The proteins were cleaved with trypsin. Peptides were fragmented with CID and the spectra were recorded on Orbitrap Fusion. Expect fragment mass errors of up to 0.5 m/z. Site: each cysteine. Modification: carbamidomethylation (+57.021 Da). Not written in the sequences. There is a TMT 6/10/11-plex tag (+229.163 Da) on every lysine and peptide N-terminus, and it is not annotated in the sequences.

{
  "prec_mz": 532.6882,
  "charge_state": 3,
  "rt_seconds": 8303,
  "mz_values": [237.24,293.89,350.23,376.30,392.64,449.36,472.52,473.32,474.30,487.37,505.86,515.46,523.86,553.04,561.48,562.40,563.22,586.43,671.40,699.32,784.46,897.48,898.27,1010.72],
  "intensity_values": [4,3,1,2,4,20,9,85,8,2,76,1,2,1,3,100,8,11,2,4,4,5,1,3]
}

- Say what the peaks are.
    562.40 b9++
  473.32 y2
  505.86 b8++
  449.36 b7++
  586.43 y3
  474.30 y2 isotope
  897.48 b7
  784.46 b6
  237.24 y2++
  392.64 b6++
  1010.72 b8
  293.89 y3++
  671.40 b5
  376.30 y1

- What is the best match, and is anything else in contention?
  {"AVAEALLIIPK": "99%"}

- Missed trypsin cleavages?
  Zero missed sites.

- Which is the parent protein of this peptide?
  T-complex protein 1 subunit zeta 2 (PAPYR_10494, A0ABQ8U8P9), residues 426 to 436.